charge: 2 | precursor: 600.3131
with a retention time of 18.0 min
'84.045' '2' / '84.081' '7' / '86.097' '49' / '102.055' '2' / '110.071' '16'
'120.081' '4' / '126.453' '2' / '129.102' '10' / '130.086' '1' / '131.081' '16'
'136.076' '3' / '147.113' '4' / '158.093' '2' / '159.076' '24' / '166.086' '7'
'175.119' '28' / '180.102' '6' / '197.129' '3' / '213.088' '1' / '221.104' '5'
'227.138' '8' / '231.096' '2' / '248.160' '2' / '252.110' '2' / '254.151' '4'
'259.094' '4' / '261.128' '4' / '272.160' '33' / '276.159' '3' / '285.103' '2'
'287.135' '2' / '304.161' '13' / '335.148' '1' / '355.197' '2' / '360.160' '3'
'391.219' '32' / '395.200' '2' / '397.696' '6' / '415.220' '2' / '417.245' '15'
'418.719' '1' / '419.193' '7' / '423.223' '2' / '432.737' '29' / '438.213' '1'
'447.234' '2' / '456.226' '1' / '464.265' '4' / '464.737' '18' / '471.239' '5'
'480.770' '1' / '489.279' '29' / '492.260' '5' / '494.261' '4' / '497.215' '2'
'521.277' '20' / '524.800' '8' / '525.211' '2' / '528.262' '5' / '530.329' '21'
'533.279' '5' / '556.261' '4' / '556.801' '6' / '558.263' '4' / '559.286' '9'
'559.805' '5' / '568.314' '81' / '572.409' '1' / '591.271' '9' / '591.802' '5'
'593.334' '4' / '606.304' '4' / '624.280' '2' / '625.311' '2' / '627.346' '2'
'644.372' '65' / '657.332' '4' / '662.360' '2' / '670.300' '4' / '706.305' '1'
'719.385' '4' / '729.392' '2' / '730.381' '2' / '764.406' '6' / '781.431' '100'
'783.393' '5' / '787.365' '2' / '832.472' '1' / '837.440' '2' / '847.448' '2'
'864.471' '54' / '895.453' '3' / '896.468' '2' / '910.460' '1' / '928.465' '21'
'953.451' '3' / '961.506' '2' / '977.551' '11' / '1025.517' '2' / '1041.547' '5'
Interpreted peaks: 175.119 y1 +R | 304.161 y2 +E | 417.245 y3 +I | 530.329 y4 +L | 644.372 y5 +N | 781.431 y6 +H | 391.219 y6++ | 928.465 y7 +M[+15.9949] | 464.737 y7++ | 1041.547 y8 +L | 521.277 y8++ | 556.801 y9++ +A | 159.076 b2 +SA | 272.160 b3 +L | 419.193 b4 +M[+15.9949] | 556.261 b5 +H | 670.300 b6 +N | 896.468 b8 +LI | 1025.517 b9 +E | 158.093 y1-NH3 | 287.135 y2-NH3 | 627.346 y5-NH3 | 764.406 y6-NH3 | 864.471 y7-CH4SO | 910.460 y7-H2O | 432.737 y7-CH4SO++ | 456.226 y7-NH3++ | 977.551 y8-CH4SO | 489.279 y8-CH4SO++ | 524.800 y9-CH4SO++ | 254.151 b3-H2O | 355.197 b4-CH4SO | 492.260 b5-CH4SO | 719.385 b7-CH4SO | 832.472 b8-CH4SO | 961.506 b9-CH4SO | 131.081 a2 | 528.262 a5 | 568.314 precursor-CH4SO++ | 591.802 precursor-NH3++ | 252.110 internal HN | 261.128 internal LM[+15.9949] | 285.103 internal M[+15.9949]H | 84.045 immonium E-H2O | 86.097 immonium L/I | 102.055 immonium E | 110.071 immonium H
First choice: SALM[+15.9949]HNLIER (99%)
Modified residues: oxidation on M4
Precursor mass error: -1.0 ppm
Bond coverage: 9 of 9
Organism: Sordaria macrospora
Residues the ladder does not order: none

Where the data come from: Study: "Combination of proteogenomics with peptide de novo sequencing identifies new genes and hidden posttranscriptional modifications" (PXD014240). The sample derives from Sordaria macrospora. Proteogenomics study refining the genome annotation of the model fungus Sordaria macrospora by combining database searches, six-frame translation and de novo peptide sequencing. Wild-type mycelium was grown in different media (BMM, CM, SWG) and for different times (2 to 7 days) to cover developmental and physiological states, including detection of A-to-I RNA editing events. Experimental condition: strain: R19027 (wild type); genotype: wild type; genome: PRJNA391581; material: mycelium; time: 7 days; medium: BMM liquid medium; method: trypsin digestion, pH 8. The digesting enzyme was trypsin.